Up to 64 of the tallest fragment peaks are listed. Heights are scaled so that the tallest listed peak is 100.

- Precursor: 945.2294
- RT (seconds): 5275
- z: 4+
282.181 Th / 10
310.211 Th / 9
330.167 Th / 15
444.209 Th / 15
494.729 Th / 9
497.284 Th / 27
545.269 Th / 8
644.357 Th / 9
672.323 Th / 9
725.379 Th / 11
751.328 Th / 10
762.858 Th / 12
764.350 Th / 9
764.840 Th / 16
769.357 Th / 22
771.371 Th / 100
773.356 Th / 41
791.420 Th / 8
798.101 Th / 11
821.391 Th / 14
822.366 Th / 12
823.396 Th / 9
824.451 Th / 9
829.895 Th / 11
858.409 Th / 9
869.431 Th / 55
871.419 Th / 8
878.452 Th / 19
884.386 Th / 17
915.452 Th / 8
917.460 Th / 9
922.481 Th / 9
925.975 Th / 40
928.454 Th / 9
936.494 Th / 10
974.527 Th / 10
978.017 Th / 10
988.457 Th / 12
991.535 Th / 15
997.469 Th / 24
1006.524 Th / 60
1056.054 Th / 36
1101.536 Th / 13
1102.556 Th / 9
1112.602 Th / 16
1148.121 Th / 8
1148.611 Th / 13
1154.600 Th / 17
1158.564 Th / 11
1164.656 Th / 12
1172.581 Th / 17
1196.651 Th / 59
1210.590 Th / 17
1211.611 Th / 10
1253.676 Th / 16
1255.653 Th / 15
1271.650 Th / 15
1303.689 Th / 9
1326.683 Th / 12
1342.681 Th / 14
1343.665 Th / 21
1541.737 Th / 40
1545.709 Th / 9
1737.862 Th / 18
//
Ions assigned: int(VPL) 310.211 | int(PSFNV) 545.269 | y15-NH3 2+ 762.858 | y8 769.357 | y15 2+ 771.371 | b7-H2O 791.420 | b16 2+ 858.409 | y17 2+ 869.431 | y9 884.386 | y18-NH3 2+ 917.460 | y18 2+ 925.975 | y10 997.469 | b10 1158.564 | y12 1210.590 | b11 1271.650 | b12 1342.681 | y15 1541.737 | y17 1737.862
Top hit: AVPLYQHYADLAGNSDLVLPVPSFNVIN[+0.9840]GGEHAGNK
How sure: strong, 90%
Next best: -
Mass error: +2.3 ppm
Backbone bonds with an ion: 11 of 35
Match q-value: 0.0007
Protein: phosphopyruvate hydratase (Esi_0349_0004, D7FYQ9)
Organism: Ectocarpus siliculosus
Observed mass: 3776.888 Da

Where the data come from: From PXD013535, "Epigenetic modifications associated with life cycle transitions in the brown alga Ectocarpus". The analysed material came from Ectocarpus siliculosus. Experimental condition: strain: Ec32; material: histones from isolated nuclei; extract: acid-extracted histones, SDS-PAGE gel band, protease digest. The peptides come from proteins digested with trypsin. Data were collected with HCD fragmentation on Q Exactive HF-X.